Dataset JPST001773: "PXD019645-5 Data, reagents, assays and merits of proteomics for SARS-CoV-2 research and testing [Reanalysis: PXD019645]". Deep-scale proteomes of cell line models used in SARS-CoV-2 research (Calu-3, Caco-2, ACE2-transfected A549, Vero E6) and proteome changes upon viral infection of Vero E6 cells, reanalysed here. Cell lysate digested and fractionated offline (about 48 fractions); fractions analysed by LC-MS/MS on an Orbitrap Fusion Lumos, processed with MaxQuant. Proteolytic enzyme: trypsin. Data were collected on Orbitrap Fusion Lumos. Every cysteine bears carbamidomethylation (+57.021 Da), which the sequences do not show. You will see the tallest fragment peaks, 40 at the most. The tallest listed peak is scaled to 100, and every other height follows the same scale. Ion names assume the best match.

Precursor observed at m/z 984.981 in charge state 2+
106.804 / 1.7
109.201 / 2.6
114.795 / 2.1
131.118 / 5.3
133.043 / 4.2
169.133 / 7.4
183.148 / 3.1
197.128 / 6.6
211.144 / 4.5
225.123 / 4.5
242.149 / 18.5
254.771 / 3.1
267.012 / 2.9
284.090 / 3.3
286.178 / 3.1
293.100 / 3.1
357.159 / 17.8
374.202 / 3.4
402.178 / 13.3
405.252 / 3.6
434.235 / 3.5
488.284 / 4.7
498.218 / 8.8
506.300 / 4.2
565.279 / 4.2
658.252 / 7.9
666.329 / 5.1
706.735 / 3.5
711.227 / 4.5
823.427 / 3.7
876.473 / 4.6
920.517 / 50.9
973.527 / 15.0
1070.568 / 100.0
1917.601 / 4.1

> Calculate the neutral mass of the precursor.
From (m/z − 1.00728) × 2 we get 1967.947 Da.

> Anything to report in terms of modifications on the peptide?
None to report.

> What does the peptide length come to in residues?
The peptide has 17 residues.

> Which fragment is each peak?
133.043 is immonium C(cam), 169.133 is internal-PV-CO, 183.148 is internal-PL-CO, 197.128 is internal-PV, 211.144 is internal-PL, 225.123 is b2-NH3, 242.149 is b2, 357.159 is internal-CPV, 402.178 is b3, 434.235 is y3, 498.218 is internal-PVEGD, 506.300 is internal-PPPLT, 565.279 is y4, 666.329 is y5, 876.473 is y7, 973.527 is y8, 1070.568 is y9

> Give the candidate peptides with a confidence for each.
LQCPVEGDPPPLTMWTK
Certainty: near certain

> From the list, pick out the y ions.
y3, y4, y5, y7, y8 and y9.

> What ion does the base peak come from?
The peak at m/z 1070.568 is the ion y9, which here means the last 9 residues (PPPLTMWTK), charge 1+.